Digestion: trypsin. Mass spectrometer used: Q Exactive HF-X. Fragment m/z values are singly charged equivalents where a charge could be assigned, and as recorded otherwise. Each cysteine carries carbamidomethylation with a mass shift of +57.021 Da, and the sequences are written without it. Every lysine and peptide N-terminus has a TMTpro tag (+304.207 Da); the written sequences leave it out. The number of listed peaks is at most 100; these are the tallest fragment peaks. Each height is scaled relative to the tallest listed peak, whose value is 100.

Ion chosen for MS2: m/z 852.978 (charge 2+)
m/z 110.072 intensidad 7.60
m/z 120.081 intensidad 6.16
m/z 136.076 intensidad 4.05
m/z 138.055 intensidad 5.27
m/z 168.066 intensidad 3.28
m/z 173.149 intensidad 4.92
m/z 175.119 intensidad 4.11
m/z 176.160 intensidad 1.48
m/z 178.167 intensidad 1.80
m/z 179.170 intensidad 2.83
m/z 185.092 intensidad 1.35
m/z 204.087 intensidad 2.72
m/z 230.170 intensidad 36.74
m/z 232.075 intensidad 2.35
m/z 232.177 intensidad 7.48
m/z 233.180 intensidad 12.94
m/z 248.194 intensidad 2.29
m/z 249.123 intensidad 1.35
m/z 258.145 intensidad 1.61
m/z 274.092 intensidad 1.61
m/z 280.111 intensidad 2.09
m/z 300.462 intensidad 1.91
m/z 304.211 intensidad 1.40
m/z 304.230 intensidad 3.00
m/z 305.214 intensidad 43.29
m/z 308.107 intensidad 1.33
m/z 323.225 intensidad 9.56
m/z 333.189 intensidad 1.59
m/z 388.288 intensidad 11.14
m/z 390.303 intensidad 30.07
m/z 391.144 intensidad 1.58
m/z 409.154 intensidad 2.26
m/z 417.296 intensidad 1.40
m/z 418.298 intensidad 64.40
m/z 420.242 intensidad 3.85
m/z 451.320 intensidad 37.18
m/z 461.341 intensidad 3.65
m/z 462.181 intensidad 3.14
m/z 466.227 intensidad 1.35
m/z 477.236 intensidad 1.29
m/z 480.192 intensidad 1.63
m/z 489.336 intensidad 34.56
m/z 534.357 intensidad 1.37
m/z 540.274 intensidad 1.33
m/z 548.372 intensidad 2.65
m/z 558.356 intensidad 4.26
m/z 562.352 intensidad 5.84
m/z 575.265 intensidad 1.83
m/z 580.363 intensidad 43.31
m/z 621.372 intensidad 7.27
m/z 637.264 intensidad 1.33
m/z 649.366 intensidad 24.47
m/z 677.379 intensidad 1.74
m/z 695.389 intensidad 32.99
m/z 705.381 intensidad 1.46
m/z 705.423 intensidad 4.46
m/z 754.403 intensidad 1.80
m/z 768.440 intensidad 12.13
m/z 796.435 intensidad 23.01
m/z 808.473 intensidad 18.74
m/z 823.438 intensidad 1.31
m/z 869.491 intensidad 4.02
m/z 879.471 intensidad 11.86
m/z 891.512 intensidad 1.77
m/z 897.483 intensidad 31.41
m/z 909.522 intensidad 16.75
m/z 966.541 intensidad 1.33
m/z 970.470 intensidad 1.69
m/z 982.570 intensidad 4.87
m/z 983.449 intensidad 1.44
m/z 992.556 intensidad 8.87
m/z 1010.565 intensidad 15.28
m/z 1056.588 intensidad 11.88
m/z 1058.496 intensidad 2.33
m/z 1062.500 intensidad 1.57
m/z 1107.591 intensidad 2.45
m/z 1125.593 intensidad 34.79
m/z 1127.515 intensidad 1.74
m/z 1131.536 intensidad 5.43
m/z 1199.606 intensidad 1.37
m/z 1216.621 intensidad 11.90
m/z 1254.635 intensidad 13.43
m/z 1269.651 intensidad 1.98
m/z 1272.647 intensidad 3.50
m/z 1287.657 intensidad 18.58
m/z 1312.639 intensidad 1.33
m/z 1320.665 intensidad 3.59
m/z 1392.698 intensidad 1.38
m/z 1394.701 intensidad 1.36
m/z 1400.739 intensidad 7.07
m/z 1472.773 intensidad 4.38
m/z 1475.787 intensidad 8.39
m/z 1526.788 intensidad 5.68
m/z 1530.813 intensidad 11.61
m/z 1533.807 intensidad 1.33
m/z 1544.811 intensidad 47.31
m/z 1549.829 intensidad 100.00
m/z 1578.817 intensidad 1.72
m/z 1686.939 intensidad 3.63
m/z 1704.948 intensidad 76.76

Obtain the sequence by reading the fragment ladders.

In neutral form, the 2+ precursor at m/z 852.978 has a mass of 1703.941 Da.

With water plus a proton (19.018) as the starting point, the y ladder from the C-terminus reads:
y1 451.320: +432.302 = K(+304.21)
y2 580.363: +129.043 = E
y3 695.389: +115.026 = D
y4 808.473: +113.084 = L/I
y5 909.522: +101.049 = T
y6 1056.588: +147.066 = F
y7 1216.621: +160.033 = C(+57.02)
y8 1287.657: +71.036 = A
Delta mass, final y ion to intact peptide (MH+): 417.29 = L/I with the terminal +304.21

In the b series, reading runs from the N-terminus and begins at a proton (1.007):
b1 418.298: +417.291 = L/I with the terminal +304.21
b2 489.336: +71.038 = A
b3 649.366: +160.030 = C(+57.02)
b4 796.435: +147.069 = F
b5 897.483: +101.048 = T
b6 1010.565: +113.082 = L/I
b7 1125.593: +115.028 = D
b8 1254.635: +129.042 = E
Mass difference, last b ion to MH+ minus H2O: 432.30 = K(+304.21)

Spectrum assigned to LACFTIDEK (calc. 1703.941 Da). These steps cannot tell L from I.

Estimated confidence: near certain, 99%
Fragment annotation: 120.081 = imm. F; 232.075 = int(AC); 249.123 = int(FT); 280.111 = int(CF-CO); 305.214 = whole tag; 308.107 = int(CF); 390.303 = a1; 391.144 = int(CFT-H2O); 409.154 = int(CFT); 418.298 = b1; 451.320 = y1; 461.341 = a2; 477.236 = int(FTID); 480.192 = int(ACFT); 489.336 = b2; 562.352 = y2-H2O; 580.363 = y2; 621.372 = a3; 649.366 = b3; 677.379 = y3-H2O; 695.389 = y3; 768.440 = a4; 796.435 = b4; 808.473 = y4; 869.491 = a5; 879.471 = b5-H2O; 891.512 = y5-H2O; 897.483 = b5; 909.522 = y5; 982.570 = a6; 992.556 = b6-H2O; 1010.565 = b6; 1056.588 = y6; 1107.591 = b7-H2O; 1125.593 = b7; 1216.621 = y7; 1254.635 = b8; 1269.651 = y8-H2O; 1287.657 = y8; 1704.948 = precursor